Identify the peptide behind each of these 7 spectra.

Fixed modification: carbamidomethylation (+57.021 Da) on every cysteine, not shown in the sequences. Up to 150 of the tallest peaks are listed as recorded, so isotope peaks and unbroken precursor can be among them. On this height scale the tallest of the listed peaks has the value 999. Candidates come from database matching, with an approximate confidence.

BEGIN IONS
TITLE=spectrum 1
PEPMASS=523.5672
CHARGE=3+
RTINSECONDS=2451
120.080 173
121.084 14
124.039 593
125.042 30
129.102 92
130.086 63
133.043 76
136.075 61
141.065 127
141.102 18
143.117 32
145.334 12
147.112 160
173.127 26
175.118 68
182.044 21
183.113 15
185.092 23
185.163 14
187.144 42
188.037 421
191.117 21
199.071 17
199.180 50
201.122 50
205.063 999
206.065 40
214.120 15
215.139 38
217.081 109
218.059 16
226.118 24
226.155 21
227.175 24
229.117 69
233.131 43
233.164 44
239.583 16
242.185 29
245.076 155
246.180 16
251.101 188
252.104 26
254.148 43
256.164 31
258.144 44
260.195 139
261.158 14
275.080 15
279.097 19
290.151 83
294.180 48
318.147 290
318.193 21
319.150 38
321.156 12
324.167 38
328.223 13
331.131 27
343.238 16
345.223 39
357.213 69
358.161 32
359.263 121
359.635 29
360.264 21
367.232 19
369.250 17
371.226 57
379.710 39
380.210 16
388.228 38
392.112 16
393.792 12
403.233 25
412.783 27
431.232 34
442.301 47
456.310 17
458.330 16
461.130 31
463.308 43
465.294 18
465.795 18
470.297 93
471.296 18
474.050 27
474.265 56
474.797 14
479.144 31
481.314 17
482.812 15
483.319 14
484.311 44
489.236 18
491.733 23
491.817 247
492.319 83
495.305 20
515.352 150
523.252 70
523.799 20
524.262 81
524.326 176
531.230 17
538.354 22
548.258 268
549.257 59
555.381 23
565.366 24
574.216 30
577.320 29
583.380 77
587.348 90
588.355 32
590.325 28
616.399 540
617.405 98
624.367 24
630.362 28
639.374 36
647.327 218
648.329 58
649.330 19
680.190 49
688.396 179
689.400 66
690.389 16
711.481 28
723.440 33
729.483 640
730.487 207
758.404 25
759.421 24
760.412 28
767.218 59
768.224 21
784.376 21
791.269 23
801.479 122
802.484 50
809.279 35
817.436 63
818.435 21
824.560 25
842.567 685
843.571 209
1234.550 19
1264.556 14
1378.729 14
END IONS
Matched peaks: 175.118 -> y1 +R | 388.228 -> y3 +NV | 548.258 -> y4 +C | 647.327 -> y5 +V | 324.167 -> y5 2+ | 760.412 -> y6 +L | 817.436 -> y7 +G | 489.236 -> y8 2+ +C | 392.112 -> b3 +DM[Oxidation]E | 479.144 -> b4 +S | 809.279 -> b7 +ICG | 531.230 -> y4-NH3 | 199.071 -> b2-CH4SO | 461.130 -> b4-H2O | 574.216 -> b5-H2O | 791.269 -> b7-H2O | 133.043 -> imm C(cam) | 549.257 -> y4 13C | 648.329 -> y5 13C | 649.330 -> y5 13C2 | 818.435 -> y7 13C
Peptide call: DM[Oxidation]ESICGLVCNVR
Confidence: 90%

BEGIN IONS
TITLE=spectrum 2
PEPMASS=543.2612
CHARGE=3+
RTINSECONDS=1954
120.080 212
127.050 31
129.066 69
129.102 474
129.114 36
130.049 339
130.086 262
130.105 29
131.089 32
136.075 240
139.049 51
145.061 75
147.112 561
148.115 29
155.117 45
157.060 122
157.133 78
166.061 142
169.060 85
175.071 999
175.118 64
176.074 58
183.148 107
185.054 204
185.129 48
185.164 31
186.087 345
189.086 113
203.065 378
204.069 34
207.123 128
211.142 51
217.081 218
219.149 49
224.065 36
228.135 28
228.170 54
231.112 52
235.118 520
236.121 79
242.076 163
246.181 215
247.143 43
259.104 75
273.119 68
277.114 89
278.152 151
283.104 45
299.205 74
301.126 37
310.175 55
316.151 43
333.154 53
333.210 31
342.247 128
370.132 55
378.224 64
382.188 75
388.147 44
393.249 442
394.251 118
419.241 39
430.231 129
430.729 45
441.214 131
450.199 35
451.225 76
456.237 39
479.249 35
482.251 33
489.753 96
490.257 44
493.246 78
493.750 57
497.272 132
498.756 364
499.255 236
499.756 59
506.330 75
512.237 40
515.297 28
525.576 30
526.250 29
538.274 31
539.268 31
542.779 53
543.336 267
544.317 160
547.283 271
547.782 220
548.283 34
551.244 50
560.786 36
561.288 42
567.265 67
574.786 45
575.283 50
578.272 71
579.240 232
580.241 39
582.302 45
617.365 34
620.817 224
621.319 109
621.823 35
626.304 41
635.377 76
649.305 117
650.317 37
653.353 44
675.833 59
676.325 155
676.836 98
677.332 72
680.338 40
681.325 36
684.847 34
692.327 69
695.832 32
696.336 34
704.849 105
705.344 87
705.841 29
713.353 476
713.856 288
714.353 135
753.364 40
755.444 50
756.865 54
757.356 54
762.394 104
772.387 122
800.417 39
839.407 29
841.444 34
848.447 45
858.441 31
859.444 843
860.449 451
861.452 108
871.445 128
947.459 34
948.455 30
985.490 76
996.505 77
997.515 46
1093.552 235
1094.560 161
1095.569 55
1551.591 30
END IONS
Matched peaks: 147.112 -> y1 +K | 278.152 -> y2 +M | 441.214 -> y3 +Y | 578.272 -> y4 +H | 649.305 -> y5 +A | 762.394 -> y6 +L | 859.444 -> y7 +P | 430.231 -> y7 2+ | 996.505 -> y8 +H | 498.756 -> y8 2+ | 1093.552 -> y9 +P | 547.283 -> y9 2+ | 620.817 -> y10 2+ +F | 684.847 -> y11 2+ +Q | 713.353 -> y12 2+ +G | 756.865 -> y13 2+ +S | 203.065 -> b2 +DS | 388.147 -> b4 +GQ | 129.102 -> y1-H2O | 130.086 -> y1-NH3 | 676.325 -> y11-NH3 2+ | 704.849 -> y12-NH3 2+ | 185.054 -> b2-H2O | 242.076 -> b3-H2O | 370.132 -> b4-H2O | 175.071 -> a2 | 127.050 -> internal-SG-H2O | 145.061 -> internal-SG | 157.133 -> internal-LA-CO | 183.148 -> internal-PL-CO | 185.129 -> internal-LA | 186.087 -> internal-GQ | 207.123 -> internal-PH-CO | 211.142 -> internal-PL | 235.118 -> internal-PH | 273.119 -> internal-SGQ | 301.126 -> internal-HY | 333.154 -> internal-GQF | 382.188 -> internal-FPH | 419.241 -> internal-HPLA | 582.302 -> internal-PLAHY | 653.353 -> internal-PHPLAH | 120.080 -> imm F | 136.075 -> imm Y | 131.089 -> y1-NH3 13C | 148.115 -> y1 13C | 176.074 -> a2 13C | 204.069 -> b2 13C | 236.121 -> internal-PH 13C | 430.729 -> y7 2+ 13C | 499.255 -> y8 2+ 13C | 499.756 -> y8 2+ 13C2 | 547.782 -> y9 2+ 13C | 548.283 -> y9 2+ 13C2 | 621.319 -> y10 2+ 13C | 621.823 -> y10 2+ 13C2 | 705.344 -> y12-NH3 2+ 13C | 705.841 -> y12-NH3 2+ 13C2 | 713.856 -> y12 2+ 13C | 714.353 -> y12 2+ 13C2 | 860.449 -> y7 13C | 861.452 -> y7 13C2 | 997.515 -> y8 13C | 1094.560 -> y9 13C | 1095.569 -> y9 13C2
Peptide call: DSGQFPHPLAHYMK
Confidence: 99%

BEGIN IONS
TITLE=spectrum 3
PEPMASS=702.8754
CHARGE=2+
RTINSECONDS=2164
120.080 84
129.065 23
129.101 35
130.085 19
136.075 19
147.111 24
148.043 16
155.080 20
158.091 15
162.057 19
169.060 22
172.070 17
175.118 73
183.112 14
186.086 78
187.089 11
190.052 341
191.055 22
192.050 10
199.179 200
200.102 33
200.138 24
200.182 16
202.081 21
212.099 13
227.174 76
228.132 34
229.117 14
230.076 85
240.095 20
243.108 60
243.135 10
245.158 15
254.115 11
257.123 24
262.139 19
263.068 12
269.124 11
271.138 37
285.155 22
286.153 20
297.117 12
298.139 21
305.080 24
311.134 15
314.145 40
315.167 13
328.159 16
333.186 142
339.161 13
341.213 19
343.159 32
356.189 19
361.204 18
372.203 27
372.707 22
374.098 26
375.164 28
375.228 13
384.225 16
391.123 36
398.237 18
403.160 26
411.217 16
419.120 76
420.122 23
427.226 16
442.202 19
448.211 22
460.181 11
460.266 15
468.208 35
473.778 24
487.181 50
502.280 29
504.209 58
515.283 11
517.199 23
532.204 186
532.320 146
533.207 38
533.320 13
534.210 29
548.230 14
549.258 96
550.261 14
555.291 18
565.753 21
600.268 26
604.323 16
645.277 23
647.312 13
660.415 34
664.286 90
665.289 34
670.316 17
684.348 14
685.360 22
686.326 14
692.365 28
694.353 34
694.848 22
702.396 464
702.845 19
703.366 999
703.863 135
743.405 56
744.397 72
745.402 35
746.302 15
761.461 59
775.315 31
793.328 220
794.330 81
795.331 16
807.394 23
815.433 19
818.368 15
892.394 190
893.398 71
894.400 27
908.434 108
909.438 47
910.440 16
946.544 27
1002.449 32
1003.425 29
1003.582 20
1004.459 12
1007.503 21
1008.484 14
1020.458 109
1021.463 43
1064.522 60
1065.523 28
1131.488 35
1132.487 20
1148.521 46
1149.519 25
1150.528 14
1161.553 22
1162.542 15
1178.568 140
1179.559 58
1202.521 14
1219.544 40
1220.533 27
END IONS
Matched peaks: 147.111 -> y1 +K | 262.139 -> y2 +D | 361.204 -> y3 +V | 460.266 -> y4 +V | 692.365 -> y6 +TM | 807.394 -> y7 +D | 908.434 -> y8 +T | 1007.503 -> y9 +V | 1064.522 -> y10 +G | 1178.568 -> y11 +N | 227.174 -> b2 +II | 341.213 -> b3 +N | 398.237 -> b4 +G | 129.101 -> y1-H2O | 130.085 -> y1-NH3 | 1161.553 -> y11-NH3 | 199.179 -> a2 | 694.353 -> p-NH3 2+ | 200.182 -> a2 13C | 694.848 -> p-NH3 2+ 13C | 909.438 -> y8 13C | 910.440 -> y8 13C2 | 1065.523 -> y10 13C
Peptide call: IINGVTDTMVVDK
Confidence: 99%

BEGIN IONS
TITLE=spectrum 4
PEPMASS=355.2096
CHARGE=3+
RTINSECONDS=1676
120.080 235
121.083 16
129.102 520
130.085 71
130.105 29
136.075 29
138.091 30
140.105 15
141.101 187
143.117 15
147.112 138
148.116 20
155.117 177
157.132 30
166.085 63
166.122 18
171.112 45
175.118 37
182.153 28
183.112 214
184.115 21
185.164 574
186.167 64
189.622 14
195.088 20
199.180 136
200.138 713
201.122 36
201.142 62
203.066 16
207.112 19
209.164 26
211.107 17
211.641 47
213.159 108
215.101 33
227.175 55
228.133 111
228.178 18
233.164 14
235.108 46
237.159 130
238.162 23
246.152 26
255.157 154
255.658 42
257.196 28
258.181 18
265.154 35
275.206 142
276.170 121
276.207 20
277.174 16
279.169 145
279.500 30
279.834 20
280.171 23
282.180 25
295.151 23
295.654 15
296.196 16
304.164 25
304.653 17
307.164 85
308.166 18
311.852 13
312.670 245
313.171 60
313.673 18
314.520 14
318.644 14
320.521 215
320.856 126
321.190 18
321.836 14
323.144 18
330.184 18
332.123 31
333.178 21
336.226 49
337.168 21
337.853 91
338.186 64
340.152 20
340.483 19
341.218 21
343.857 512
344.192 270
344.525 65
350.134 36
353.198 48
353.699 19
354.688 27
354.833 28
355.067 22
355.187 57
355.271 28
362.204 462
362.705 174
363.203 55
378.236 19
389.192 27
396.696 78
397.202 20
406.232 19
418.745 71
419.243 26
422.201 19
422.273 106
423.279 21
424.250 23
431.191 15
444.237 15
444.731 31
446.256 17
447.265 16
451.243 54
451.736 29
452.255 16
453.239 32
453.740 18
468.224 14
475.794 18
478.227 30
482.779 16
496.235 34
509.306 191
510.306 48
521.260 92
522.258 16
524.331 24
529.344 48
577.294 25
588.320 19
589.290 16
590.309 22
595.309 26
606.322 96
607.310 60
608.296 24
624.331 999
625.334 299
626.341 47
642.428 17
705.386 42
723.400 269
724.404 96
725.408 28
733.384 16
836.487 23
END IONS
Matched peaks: 147.112 -> y1 +K | 275.206 -> y2 +K | 422.273 -> y3 +F | 211.641 -> y3 2+ | 509.306 -> y4 +S | 255.157 -> y4 2+ | 624.331 -> y5 +D | 312.670 -> y5 2+ | 723.400 -> y6 +V | 362.204 -> y6 2+ | 836.487 -> y7 +L | 418.745 -> y7 2+ | 279.500 -> y7 3+ | 228.133 -> b2 +NL | 341.218 -> b3 +L | 129.102 -> y1-H2O | 130.085 -> y1-NH3 | 257.196 -> y2-H2O | 258.181 -> y2-NH3 | 246.152 -> y4-H2O 2+ | 606.322 -> y5-H2O | 607.310 -> y5-NH3 | 705.386 -> y6-H2O | 353.198 -> y6-H2O 2+ | 211.107 -> b2-NH3 | 200.138 -> a2 | 185.164 -> internal-LV-CO | 199.180 -> internal-LL-CO | 203.066 -> internal-DS | 207.112 -> internal-SF-CO | 213.159 -> internal-LV | 215.101 -> internal-VD | 227.175 -> internal-LL | 235.108 -> internal-SF | 276.170 -> internal-FK | 332.123 -> internal-DSF-H2O | 350.134 -> internal-DSF | 363.203 -> internal-SFK | 478.227 -> internal-DSFK | 120.080 -> imm F | 121.083 -> imm F 13C | 130.105 -> y1-H2O 13C | 148.116 -> y1 13C | 186.167 -> internal-LV-CO 13C | 201.142 -> a2 13C | 228.178 -> internal-LL 13C | 255.658 -> y4 2+ 13C | 276.207 -> y2 13C | 277.174 -> internal-FK 13C | 279.834 -> y7 3+ 13C | 313.171 -> y5 2+ 13C | 313.673 -> y5 2+ 13C2 | 353.699 -> y6-H2O 2+ 13C | 362.705 -> y6 2+ 13C | 419.243 -> y7 2+ 13C | 423.279 -> y3 13C | 510.306 -> y4 13C | 625.334 -> y5 13C | 626.341 -> y5 13C2 | 724.404 -> y6 13C | 725.408 -> y6 13C2
Peptide call: NLLVDSFKK
Confidence: 99%

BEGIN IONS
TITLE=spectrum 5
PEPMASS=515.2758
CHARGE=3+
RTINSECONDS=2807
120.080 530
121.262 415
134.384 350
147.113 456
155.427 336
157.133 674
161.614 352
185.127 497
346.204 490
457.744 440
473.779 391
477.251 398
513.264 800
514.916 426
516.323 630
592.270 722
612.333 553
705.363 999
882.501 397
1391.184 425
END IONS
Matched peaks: 147.113 -> y1 +K | 346.204 -> y3 +AQ | 477.251 -> y4 +M | 592.270 -> y5 +D | 705.363 -> y6 +L | 185.127 -> b2 +AL | 513.264 -> b5 +QEA | 612.333 -> b6 +V | 457.744 -> y8-H2O 2+ | 157.133 -> a2
Peptide call: ALQEAVQVLDMAQK
Confidence: 99%

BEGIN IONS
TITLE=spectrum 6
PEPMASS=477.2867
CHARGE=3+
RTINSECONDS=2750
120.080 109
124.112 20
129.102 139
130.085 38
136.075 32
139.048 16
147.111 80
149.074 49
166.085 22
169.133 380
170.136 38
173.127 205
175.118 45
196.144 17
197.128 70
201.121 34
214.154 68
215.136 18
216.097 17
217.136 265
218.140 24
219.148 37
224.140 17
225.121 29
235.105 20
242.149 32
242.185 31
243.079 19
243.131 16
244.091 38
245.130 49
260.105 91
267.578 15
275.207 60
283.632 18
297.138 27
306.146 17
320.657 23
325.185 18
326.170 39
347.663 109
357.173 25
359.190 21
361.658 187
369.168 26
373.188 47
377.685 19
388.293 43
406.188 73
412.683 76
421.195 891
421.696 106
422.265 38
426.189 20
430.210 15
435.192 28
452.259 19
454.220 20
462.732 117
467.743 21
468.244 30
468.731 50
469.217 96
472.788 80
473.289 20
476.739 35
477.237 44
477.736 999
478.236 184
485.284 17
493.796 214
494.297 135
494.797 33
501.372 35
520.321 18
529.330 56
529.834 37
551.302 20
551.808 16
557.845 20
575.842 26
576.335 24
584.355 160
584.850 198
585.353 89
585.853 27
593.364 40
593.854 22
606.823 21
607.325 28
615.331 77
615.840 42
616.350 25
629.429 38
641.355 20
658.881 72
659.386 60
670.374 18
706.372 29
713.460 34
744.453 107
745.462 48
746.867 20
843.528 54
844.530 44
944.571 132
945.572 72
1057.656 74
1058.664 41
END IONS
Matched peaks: 147.111 -> y1 +K | 275.207 -> y2 +K | 388.293 -> y3 +L | 501.372 -> y4 +I | 629.429 -> y5 +Q | 744.453 -> y6 +D | 843.528 -> y7 +V | 422.265 -> y7 2+ | 944.571 -> y8 +T | 472.788 -> y8 2+ | 1057.656 -> y9 +L | 529.330 -> y9 2+ | 593.364 -> y10 2+ +Q | 658.881 -> y11 2+ +M | 245.130 -> b2 +LM | 373.188 -> b3 +Q | 129.102 -> y1-H2O | 130.085 -> y1-NH3 | 520.321 -> y9-H2O 2+ | 584.355 -> y10-H2O 2+ | 584.850 -> y10-NH3 2+ | 217.136 -> a2 | 357.173 -> internal-DQI | 218.140 -> a2 13C | 473.289 -> y8 2+ 13C | 529.834 -> y9 2+ 13C | 585.353 -> y10-NH3 2+ 13C | 585.853 -> y10-NH3 2+ 13C2 | 659.386 -> y11 2+ 13C | 745.462 -> y6 13C | 844.530 -> y7 13C | 945.572 -> y8 13C | 1058.664 -> y9 13C
Peptide call: LMQLTVDQILKK
Confidence: 99%

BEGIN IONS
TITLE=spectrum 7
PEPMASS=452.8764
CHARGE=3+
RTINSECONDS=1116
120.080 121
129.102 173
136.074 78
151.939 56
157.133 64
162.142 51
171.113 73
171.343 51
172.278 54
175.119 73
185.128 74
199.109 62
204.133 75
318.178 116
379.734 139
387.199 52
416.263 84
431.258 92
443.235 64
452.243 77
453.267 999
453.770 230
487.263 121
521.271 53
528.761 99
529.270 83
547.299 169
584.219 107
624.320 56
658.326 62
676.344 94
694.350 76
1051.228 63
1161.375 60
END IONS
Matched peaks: 175.119 -> y1 +R | 416.263 -> y3 +LQ | 547.299 -> y4 +M | 676.344 -> y5 +E | 387.199 -> y6 2+ +P | 584.219 -> b5 | 658.326 -> y5-H2O
Peptide call: HSMNNPEMLQR
Confidence: 99%

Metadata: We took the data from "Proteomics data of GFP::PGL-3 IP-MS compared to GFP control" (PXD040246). This sample is of Caenorhabditis elegans origin. Sample conditions: material: embryos; treatment: heat stress (26 °C); extract: GFP-Trap immunoprecipitation. Enzyme: trypsin. The spectra come from Orbitrap Exploris 480, and fragmentation was by HCD.